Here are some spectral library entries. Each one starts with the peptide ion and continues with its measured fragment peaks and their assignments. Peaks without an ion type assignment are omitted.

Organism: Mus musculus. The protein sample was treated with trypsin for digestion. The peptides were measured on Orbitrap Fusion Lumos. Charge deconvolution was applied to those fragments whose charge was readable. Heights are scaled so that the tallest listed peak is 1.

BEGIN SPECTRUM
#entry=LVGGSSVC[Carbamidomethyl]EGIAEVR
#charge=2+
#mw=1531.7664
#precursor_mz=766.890
mass  I  Annotation
1320.619  1.00  y13
1302.609  0.05  y13-H2O
1206.584  0.06  y11
1119.544  0.17  y10
1032.515  0.13  y9
933.444  0.71  y8
773.410  0.15  y7
701.349  0.05  y14-H2O²⁺
660.815  0.06  y13²⁺
644.373  0.09  y6
474.265  0.04  y4
270.181  0.05  b3
229.118  0.22  int. EV
213.159  0.04  b2
201.123  0.07  int. EV-CO
185.165  0.31  a2
175.119  0.04  y1
END SPECTRUM
Probability correct: 99%